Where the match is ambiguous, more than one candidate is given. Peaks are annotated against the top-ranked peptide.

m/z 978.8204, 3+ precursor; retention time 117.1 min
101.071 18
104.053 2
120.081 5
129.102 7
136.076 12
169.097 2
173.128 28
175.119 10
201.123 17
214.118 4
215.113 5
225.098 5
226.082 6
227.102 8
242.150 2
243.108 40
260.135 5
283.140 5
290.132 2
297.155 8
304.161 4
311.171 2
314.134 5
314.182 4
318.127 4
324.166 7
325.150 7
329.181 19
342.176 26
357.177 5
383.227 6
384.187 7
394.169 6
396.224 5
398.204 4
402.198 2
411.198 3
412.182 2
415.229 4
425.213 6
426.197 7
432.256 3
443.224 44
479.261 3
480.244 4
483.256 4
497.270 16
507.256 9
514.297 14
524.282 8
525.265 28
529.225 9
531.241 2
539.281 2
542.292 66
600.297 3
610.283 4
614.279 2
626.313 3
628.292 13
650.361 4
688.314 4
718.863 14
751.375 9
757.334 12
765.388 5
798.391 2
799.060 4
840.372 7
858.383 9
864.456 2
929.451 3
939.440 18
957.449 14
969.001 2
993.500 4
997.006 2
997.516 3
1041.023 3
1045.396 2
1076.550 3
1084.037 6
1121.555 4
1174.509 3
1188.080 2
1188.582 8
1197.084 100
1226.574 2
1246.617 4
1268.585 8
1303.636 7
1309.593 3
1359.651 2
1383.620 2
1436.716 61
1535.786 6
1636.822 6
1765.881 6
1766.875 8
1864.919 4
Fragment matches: 175.119 y1 | 304.161 y2 | 432.256 y3 | 751.375 y6 | 864.456 y7 | 993.500 y8 | 1121.555 y9 | 1436.716 y12 | 718.863 y12++ | 1535.786 y13 | 1636.822 y14 | 1765.881 y15 | 997.006 y18++ | 1084.037 y20++ | 1197.084 y22++ | 1246.617 y23++ | 1303.636 y24++ | 201.123 b2 | 329.181 b3 | 443.224 b4 | 542.292 b5 | 415.229 y3-NH3 | 1188.080 y22-H2O++ | 311.171 b3-H2O | 425.213 b4-H2O | 426.197 b4-NH3 | 524.282 b5-H2O | 525.265 b5-NH3 | 173.128 a2 | 514.297 a5 | 169.097 int. PA | 214.118 int. NV | 215.113 int. QN-CO | 227.102 int. PE | 242.150 int. IQ | 243.108 int. QN | 314.134 int. PES | 342.176 int. QNV | 357.177 int. GAVE | 529.225 int. PESSGA | 101.071 Q immonium | 104.053 M immonium | 120.081 F immonium | 997.516 y18++ 13C | 1766.875 y15 13C
Matches:
- SIQNVPESSGAVETVPAFQEITSMKER: 0.99
Molecular formula: C125H204N34O45S; Calculated monoisotopic mass: 2933.4441 Da; Mass error: -1.6 ppm; Intensity explained: 69%; Protein: Nesprin-2 (SYNE2, Q8WXH0); Position in protein: 3537-3563; Neutral mass: 2933.439 Da

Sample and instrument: Derived from Homo sapiens. The sample: method: strong cation exchange fractionation; extract: strong cation exchange peptide fraction; fraction: SCX fraction 5. Digest: trypsin. The spectra were recorded with HCD fragmentation.